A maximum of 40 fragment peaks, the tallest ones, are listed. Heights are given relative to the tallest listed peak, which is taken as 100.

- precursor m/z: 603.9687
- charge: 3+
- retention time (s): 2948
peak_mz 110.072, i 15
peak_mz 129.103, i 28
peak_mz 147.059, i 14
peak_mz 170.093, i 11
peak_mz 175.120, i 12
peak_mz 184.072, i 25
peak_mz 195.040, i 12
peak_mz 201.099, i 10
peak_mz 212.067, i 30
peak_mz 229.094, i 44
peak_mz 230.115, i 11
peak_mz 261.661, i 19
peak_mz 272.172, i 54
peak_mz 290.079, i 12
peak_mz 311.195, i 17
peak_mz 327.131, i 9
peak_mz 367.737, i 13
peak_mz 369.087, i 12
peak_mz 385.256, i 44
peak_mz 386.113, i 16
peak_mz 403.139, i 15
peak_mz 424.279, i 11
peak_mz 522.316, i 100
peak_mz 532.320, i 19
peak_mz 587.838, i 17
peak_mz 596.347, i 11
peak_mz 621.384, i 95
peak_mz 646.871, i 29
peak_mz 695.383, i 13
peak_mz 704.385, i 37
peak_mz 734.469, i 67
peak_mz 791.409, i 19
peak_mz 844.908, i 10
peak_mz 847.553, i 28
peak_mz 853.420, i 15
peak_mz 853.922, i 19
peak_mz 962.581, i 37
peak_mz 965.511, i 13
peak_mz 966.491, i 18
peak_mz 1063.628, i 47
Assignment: unidentified
Precursor neutral mass: 1808.884 Da

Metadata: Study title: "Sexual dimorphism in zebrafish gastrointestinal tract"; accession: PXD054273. This sample is of Danio rerio origin. Conditions of this sample: material: gastrointestinal tract. Enzyme used for proteolysis: trypsin. Instrument: Q Exactive HF (fragmentation by HCD).